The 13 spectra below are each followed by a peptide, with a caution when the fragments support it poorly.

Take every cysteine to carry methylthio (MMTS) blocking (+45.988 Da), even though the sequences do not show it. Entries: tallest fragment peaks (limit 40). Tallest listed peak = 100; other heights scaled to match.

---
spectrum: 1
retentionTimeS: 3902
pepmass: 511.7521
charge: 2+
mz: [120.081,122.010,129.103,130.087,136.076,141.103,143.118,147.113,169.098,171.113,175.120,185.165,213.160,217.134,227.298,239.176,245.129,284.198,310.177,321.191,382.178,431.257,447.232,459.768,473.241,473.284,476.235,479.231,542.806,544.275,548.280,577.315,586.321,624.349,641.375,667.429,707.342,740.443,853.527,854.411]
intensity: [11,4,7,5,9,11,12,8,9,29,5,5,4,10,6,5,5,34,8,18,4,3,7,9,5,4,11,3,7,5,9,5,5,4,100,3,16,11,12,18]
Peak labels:
* 147.113 = y_1
* 310.177 = y_2
* 473.241 = y_3
* 544.275 = y_4
* 707.342 = y_5
* 854.411 = y_6
* 476.235 = y_7++
* 169.098 = b_2
* 479.231 = b_4
* 129.103 = y_1-H2O
* 130.087 = y_1-NH3
* 141.103 = a_2
* 382.178 = internal FYA
* 120.081 = immonium F
* 136.076 = immonium Y
Leading candidate: APFYAYYK 99%
Elemental formula: C53H67N9O12
Theoretical neutral mass: 1021.4909 Da
Matched intensity: 29%

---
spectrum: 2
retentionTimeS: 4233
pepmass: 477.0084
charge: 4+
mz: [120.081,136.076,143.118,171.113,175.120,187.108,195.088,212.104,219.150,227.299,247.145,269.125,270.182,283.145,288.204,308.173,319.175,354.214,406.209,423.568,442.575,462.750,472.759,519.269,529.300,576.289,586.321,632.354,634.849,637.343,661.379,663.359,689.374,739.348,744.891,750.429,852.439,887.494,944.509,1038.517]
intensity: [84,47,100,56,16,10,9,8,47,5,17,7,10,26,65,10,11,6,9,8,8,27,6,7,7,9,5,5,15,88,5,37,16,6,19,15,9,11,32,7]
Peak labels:
* 175.120 = y_1
* 288.204 = y_2
* 319.175 = y_5++
* 750.429 = y_6
* 887.494 = y_7
* 944.509 = y_8
* 472.759 = y_8++
* 529.300 = y_9++
* 586.321 = y_10++
* 423.568 = y_11+++
* 663.359 = y_12++
* 442.575 = y_12+++
* 744.891 = y_13++
* 171.113 = b_2
* 270.182 = b_3
* 634.849 = b_12++
* 143.118 = a_2
* 195.088 = internal GH
* 212.104 = internal PN
* 219.150 = internal VF-CO
* 247.145 = internal VF
* 269.125 = internal GPN
* 308.173 = internal IGH
* 519.269 = internal PNIGH
* 632.354 = internal PNIGHI
* 120.081 = immonium F
* 136.076 = immonium Y
Leading candidate: AVVFYGPNIGHIPHDIR 99%
Elemental formula: C89H133N25O22
Theoretical neutral mass: 1904.0057 Da
Matched intensity: 75%
Protein: Small ribosomal subunit protein uS4m (RPS4, Q31708)

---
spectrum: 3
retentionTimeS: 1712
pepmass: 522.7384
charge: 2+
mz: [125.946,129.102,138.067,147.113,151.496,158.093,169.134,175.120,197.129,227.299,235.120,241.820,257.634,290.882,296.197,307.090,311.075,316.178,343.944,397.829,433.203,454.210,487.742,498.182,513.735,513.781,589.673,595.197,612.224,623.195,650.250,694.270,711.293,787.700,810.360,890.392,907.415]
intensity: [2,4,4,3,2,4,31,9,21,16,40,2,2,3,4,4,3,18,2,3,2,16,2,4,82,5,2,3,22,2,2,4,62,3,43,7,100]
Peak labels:
* 175.120 = y_1
* 498.182 = y_4
* 612.224 = y_5
* 711.293 = y_6
* 810.360 = y_7
* 907.415 = y_8
* 454.210 = y_8++
* 235.120 = b_2
* 158.093 = y_1-NH3
* 307.090 = y_2-NH3
* 595.197 = y_5-NH3
* 694.270 = y_6-NH3
* 890.392 = y_8-NH3
* 316.178 = b_3-H2O
* 513.735 = p-H2O++
* 169.134 = internal PV-CO
* 197.129 = internal PV
* 296.197 = internal PVV
Leading candidate: HPVVNSSCR 99%
Elemental formula: C41H69N15O13S2
Theoretical neutral mass: 1043.4641 Da
Matched intensity: 88%

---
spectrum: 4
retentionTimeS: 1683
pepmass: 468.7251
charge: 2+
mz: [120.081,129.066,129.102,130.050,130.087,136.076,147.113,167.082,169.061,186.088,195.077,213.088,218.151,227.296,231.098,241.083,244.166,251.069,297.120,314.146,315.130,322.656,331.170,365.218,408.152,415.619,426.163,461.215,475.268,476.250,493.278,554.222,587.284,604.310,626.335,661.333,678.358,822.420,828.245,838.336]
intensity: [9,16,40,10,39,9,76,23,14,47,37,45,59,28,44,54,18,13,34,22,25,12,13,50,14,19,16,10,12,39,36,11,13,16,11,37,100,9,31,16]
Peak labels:
* 147.113 = y_1
* 218.151 = y_2
* 365.218 = y_3
* 493.278 = y_4
* 678.358 = y_6
* 129.102 = y_1-H2O
* 130.087 = y_1-NH3
* 475.268 = y_4-H2O
* 476.250 = y_4-NH3
* 604.310 = y_5-NH3
* 661.333 = y_6-NH3
* 331.170 = y_6-NH3++
* 241.083 = b_2-H2O
* 426.163 = b_4-H2O
* 554.222 = b_5-H2O
* 231.098 = a_2
* 186.088 = internal GQ
* 297.120 = internal EGQ-H2O
* 314.146 = internal GQQ
* 315.130 = internal EGQ
* 461.215 = internal GQQF
* 120.081 = immonium F
Leading candidate: EEGQQFAK 99%
Elemental formula: C40H61N11O15
Theoretical neutral mass: 935.4349 Da
Matched intensity: 70%

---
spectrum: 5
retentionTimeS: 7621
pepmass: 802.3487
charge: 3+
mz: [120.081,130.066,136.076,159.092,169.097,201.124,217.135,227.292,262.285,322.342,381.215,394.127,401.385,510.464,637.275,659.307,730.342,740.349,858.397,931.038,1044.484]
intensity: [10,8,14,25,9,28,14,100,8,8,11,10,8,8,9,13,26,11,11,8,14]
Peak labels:
* 381.215 = y_3
* 659.307 = y_5
* 730.342 = y_6
* 858.397 = y_7
* 1044.484 = y_8
* 201.124 = a_2
* 169.097 = internal PA
* 394.127 = internal PFC
* 120.081 = immonium F
* 136.076 = immonium Y
* 159.092 = immonium W
Leading candidate: DLPAAELEEPFCWQAYDYAK 90%
Elemental formula: C110H153N23O34S2
Theoretical neutral mass: 2404.0392 Da
Matched intensity: 48%

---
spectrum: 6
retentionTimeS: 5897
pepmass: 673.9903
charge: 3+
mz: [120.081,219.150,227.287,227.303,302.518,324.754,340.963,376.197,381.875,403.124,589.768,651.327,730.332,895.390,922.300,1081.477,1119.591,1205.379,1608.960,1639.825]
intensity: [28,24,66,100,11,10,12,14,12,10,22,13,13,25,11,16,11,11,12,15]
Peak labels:
* 376.197 = y_3
* 651.327 = y_5
* 895.390 = y_7
* 1081.477 = y_8
* 589.768 = y_9++
* 730.332 = y_12++
* 219.150 = a_2
* 120.081 = immonium F
Leading candidate: FVLGGSPPSPWEDFQSNR 90%
Elemental formula: C92H130N24O28
Theoretical neutral mass: 2018.9486 Da
Matched intensity: 36%

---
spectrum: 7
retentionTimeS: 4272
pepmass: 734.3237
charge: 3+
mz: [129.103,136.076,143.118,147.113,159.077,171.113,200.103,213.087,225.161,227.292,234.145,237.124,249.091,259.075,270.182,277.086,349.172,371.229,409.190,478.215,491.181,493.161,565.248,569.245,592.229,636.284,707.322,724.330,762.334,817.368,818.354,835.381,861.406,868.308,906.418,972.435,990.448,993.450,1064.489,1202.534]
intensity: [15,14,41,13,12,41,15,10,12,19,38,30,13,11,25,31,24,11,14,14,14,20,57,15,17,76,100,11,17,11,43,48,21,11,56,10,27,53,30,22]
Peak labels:
* 147.113 = y_1
* 234.145 = y_2
* 349.172 = y_3
* 478.215 = y_4
* 565.248 = y_5
* 636.284 = y_6
* 707.322 = y_7
* 835.381 = y_8
* 906.418 = y_9
* 993.450 = y_10
* 1064.489 = y_11
* 171.113 = b_2
* 270.182 = b_3
* 371.229 = b_4
* 762.334 = b_7
* 861.406 = b_8
* 990.448 = b_9
* 129.103 = y_1-H2O
* 817.368 = y_8-H2O
* 818.354 = y_8-NH3
* 409.190 = y_8-H2O++
* 972.435 = b_9-H2O
* 143.118 = a_2
* 159.077 = internal AS
* 200.103 = internal AQ
* 249.091 = internal TM[Oxidation]
* 259.075 = internal M[Oxidation]E-H2O
* 277.086 = internal M[Oxidation]E
* 491.181 = internal M[Oxidation]EDV
* 493.161 = internal TM[Oxidation]ED
Leading candidate: GLVTM[Oxidation]EDVEM[Oxidation]ASAQAASEDSK 99%
Elemental formula: C87H145N23O39S2
Theoretical neutral mass: 2199.9511 Da
Matched intensity: 85%

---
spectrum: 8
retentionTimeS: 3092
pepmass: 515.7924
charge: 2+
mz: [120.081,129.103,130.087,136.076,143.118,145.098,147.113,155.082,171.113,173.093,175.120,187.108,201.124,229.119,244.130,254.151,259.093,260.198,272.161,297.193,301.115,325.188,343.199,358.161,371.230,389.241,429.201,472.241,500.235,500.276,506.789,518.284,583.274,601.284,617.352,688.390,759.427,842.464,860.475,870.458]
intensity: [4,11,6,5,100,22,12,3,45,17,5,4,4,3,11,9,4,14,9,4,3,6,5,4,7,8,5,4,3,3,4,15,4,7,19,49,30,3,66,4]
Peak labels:
* 147.113 = y_1
* 389.241 = y_3
* 688.390 = y_6
* 759.427 = y_7
* 860.475 = y_8
* 171.113 = b_2
* 272.161 = b_3
* 343.199 = b_4
* 472.241 = b_5
* 129.103 = y_1-H2O
* 130.087 = y_1-NH3
* 371.230 = y_3-H2O
* 842.464 = y_8-H2O
* 254.151 = b_3-H2O
* 325.188 = b_4-H2O
* 143.118 = a_2
* 506.789 = p-H2O++
* 145.098 = internal TA-CO
* 155.082 = internal TA-H2O
* 173.093 = internal TA
* 201.124 = internal VT
Leading candidate: AVTAELGLEK 65%; AVATELGLEK 5%

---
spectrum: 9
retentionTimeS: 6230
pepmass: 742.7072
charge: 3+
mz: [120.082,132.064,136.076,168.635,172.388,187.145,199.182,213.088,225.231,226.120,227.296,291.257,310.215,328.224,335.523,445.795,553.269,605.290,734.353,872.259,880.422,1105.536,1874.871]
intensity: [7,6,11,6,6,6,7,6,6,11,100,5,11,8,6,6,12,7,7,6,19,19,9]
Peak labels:
* 605.290 = y_5
* 880.422 = y_7
* 1105.536 = y_9
* 553.269 = y_9++
* 328.224 = b_3
* 310.215 = b_3-H2O
* 199.182 = a_2
* 120.082 = immonium F
* 136.076 = immonium Y
Leading candidate: LITIFSAPDYPQFQATEER 60%

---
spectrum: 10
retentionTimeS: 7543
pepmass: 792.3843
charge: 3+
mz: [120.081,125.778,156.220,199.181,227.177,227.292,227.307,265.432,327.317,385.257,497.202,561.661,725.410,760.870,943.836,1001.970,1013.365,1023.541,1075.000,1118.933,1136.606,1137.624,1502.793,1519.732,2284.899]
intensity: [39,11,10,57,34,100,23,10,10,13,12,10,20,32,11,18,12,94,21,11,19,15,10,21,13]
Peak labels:
* 385.257 = y_3
* 725.410 = y_6
* 1023.541 = y_9
* 1519.732 = y_13
* 1075.000 = y_18++
* 227.177 = b_2
* 199.181 = a_2
* 497.202 = internal PCHL
* 120.081 = immonium F
Leading candidate: LLFGFYDPCHLPSNPGWPLR 90%
Elemental formula: C113H159N27O26S2
Theoretical neutral mass: 2374.1391 Da
Matched intensity: 50%

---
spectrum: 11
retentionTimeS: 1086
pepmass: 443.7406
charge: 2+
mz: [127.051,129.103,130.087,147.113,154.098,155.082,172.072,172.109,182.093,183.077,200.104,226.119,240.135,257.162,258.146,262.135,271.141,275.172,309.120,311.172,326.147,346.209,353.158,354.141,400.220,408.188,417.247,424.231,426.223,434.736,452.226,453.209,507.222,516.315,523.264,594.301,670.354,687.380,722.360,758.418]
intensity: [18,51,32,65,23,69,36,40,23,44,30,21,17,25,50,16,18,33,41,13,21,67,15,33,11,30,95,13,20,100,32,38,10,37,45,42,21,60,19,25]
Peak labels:
* 147.113 = y_1
* 275.172 = y_2
* 346.209 = y_3
* 417.247 = y_4
* 516.315 = y_5
* 687.380 = y_7
* 758.418 = y_8
* 200.104 = b_2
* 129.103 = y_1-H2O
* 130.087 = y_1-NH3
* 257.162 = y_2-H2O
* 258.146 = y_2-NH3
* 400.220 = y_4-NH3
* 670.354 = y_7-NH3
* 182.093 = b_2-H2O
* 183.077 = b_2-NH3
* 353.158 = b_4-H2O
* 354.141 = b_4-NH3
* 452.226 = b_5-H2O
* 453.209 = b_5-NH3
* 523.264 = b_6-H2O
* 594.301 = b_7-H2O
* 722.360 = b_8-H2O
* 172.109 = a_2
* 434.736 = p-H2O++
* 172.072 = internal GN
* 271.141 = internal GNV
Leading candidate: QAGNVAAQK 99%
Elemental formula: C36H63N13O13
Theoretical neutral mass: 885.4668 Da
Matched intensity: 78%

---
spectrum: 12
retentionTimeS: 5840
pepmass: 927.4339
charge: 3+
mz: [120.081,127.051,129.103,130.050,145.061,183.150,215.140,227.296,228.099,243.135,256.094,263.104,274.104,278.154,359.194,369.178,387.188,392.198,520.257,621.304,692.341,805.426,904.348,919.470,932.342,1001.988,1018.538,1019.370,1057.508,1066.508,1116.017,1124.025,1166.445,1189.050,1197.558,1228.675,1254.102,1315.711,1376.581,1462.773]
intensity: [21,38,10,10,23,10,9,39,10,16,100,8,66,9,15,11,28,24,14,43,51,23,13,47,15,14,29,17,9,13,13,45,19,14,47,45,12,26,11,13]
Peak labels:
* 278.154 = y_2
* 392.198 = y_3
* 520.257 = y_4
* 621.304 = y_5
* 692.341 = y_6
* 805.426 = y_7
* 919.470 = y_8
* 1018.538 = y_9
* 1228.675 = y_11
* 1315.711 = y_12
* 1462.773 = y_13
* 1001.988 = y_18++
* 1066.508 = y_19++
* 1124.025 = y_20++
* 1197.558 = y_21++
* 1254.102 = y_22++
* 145.061 = b_2
* 274.104 = b_3
* 387.188 = b_4
* 129.103 = y_1-H2O
* 1057.508 = y_19-H2O++
* 1189.050 = y_21-NH3++
* 127.051 = b_2-H2O
* 256.094 = b_3-H2O
* 369.178 = b_4-H2O
* 359.194 = a_4
* 215.140 = internal EL-CO
* 243.135 = internal EL
* 263.104 = internal FD
* 120.081 = immonium F
Leading candidate: GSELFDESNSDHFSPIVNLATQNMK 99%
Elemental formula: C119H182N32O43S
Theoretical neutral mass: 2779.2759 Da
Matched intensity: 84%

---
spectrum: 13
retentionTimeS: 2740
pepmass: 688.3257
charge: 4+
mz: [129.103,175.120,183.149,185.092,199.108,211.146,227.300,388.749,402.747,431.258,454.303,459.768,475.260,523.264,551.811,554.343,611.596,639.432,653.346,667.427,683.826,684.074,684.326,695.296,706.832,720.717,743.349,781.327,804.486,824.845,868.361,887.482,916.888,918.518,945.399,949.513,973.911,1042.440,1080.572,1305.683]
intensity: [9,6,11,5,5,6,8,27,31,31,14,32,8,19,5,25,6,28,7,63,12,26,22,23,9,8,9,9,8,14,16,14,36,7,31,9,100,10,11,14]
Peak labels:
* 175.120 = y_1
* 523.264 = y_4
* 706.832 = y_13++
* 781.327 = y_14++
* 824.845 = y_15++
* 868.361 = y_16++
* 916.888 = y_17++
* 611.596 = y_17+++
* 945.399 = y_18++
* 973.911 = y_19++
* 1042.440 = y_20++
* 695.296 = y_20+++
* 554.343 = b_5
* 667.427 = b_6
* 804.486 = b_7
* 402.747 = b_7++
* 431.258 = b_8++
* 459.768 = b_9++
* 551.811 = b_11++
* 743.349 = b_22+++
* 639.432 = a_6
* 683.826 = p-H2O++++
* 684.074 = p-NH3++++
* 185.092 = internal PS
* 684.326 = p-NH3++++ iso1
Leading candidate: RVLGQLHGGPSSCSATGTNRSDQYGR 90%
Elemental formula: C110H180N40O39S2
Theoretical neutral mass: 2749.2773 Da
Matched intensity: 79%
Protein: Protease 1 (P15636)

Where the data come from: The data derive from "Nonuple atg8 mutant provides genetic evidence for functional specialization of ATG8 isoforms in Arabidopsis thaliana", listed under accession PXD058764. Species: Arabidopsis thaliana. Seedlings in ½ MS or nitrogen-free ½ MS overnight, 50 µM biotin 1 h; streptavidin pull-down, on-bead trypsin digestion; nanoLC C18 120 min gradient, Orbitrap Exploris 480 DDA with FAIMS (CV −45/−60/−75 V). Digestion was done with trypsin. MS/MS on Orbitrap Exploris 480, fragmentation by HCD.